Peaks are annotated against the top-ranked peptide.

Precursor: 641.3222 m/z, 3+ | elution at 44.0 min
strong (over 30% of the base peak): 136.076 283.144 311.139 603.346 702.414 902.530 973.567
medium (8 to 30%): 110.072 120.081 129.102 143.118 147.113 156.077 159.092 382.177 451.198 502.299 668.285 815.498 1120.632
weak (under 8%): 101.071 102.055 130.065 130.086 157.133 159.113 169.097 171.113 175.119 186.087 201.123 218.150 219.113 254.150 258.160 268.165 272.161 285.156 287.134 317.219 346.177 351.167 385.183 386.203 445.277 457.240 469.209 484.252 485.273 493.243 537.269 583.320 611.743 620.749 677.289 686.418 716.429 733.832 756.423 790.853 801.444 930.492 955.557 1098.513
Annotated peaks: 136.076 -> imm(Y), 143.118 -> a2, 147.113 -> y1, 129.102 -> y1-H2O, 171.113 -> b2, 130.086 -> y1-NH3, 686.418 -> y7, 801.444 -> y8, 102.055 -> imm(E), 930.492 -> y9, 457.240 -> y9-NH3++
Peptide candidates:
* AVANYDSVATEDGAANIIK (0.90)
Modified residues: none; Formula: C82H132N22O31; Calculated monoisotopic mass: 1920.9429 Da; Precursor mass error: +1.0 ppm; Bonds covered: 5 of 18; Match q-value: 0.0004; Protein's organism: Mycobacterium tuberculosis; Observed mass: 1920.945 Da

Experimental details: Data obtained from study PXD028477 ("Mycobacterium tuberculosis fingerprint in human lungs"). The study's record names Homo sapiens and Mycobacterium tuberculosis H37Rv. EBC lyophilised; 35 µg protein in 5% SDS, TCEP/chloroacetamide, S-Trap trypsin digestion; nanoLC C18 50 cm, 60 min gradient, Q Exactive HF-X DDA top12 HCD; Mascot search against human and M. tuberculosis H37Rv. Sample details: material: exhaled breath condensate; extract: total protein, trypsin digest. Enzyme: trypsin. Instrument used: Q Exactive HF-X.